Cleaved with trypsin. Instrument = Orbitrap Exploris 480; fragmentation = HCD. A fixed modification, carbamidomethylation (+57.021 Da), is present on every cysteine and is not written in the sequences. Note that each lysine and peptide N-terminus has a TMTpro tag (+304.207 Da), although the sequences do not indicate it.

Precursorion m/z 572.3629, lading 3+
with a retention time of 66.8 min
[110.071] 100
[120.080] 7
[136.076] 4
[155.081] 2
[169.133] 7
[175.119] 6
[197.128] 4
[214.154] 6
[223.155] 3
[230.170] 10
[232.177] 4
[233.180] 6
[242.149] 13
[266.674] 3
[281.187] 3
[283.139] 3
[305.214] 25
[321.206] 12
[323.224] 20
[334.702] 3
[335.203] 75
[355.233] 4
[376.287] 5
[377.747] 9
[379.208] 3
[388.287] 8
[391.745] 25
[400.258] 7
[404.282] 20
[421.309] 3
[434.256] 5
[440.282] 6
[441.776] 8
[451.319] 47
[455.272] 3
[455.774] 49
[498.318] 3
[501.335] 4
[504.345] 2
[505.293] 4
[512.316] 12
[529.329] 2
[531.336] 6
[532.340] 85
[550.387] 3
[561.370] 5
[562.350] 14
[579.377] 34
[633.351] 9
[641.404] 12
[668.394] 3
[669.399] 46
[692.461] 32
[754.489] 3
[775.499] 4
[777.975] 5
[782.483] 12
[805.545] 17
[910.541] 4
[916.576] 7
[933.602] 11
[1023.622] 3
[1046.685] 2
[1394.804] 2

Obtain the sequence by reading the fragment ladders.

The precursor's neutral mass is 1714.067 Da, given m/z 572.3629 and charge 3+.

y series | from C-terminus | start H2O + H+ (19.018):
y1 451.319: +432.301 = K(+304.21)
y2 579.377: +128.058 = Q
y3 692.461: +113.084 = L/I
y4 805.545: +113.084 = L/I
y5 933.602: +128.057 = Q
y6 1046.685: +113.083 = L/I
Spacing between the final y ion and MH+: 668.39 = a gap, left open

b series (read from the N-terminus; start 1.007, a proton):
b1 404.282: +403.275 = V with the terminal +304.21
b2 532.340: +128.058 = Q
b3 669.399: +137.059 = H
b4 782.483: +113.084 = L/I
b5 910.541: +128.058 = Q
b6 1023.622: +113.081 = L/I
Last b -> MH+ - H2O (whole peptide): 673.44 = a gap, left open

The match is the peptide VQHIQLLQK. Its calculated mass is 1714.075 Da. Note that the steps do not separate L from I.

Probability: 0.99
Fragment ions: {"451.319": "y_1", "579.377": "y_2", "692.461": "y_3", "805.545": "y_4", "933.602": "y_5", "1046.685": "y_6", "404.282": "b_1", "532.340": "b_2", "669.399": "b_3", "335.203": "b_3(2+)", "782.483": "b_4", "391.745": "b_4(2+)", "910.541": "b_5", "455.774": "b_5(2+)", "1023.622": "b_6", "512.316": "b_6(2+)", "561.370": "y_2-18", "562.350": "y_2-17", "916.576": "y_5-17", "376.287": "a_1", "504.345": "a_2", "641.404": "a_3", "754.489": "a_4", "214.154": "int. IQ-28", "242.149": "int. IQ", "355.233": "int. IQL", "379.208": "int. QHI", "110.071": "imm H", "305.214": "whole tag"}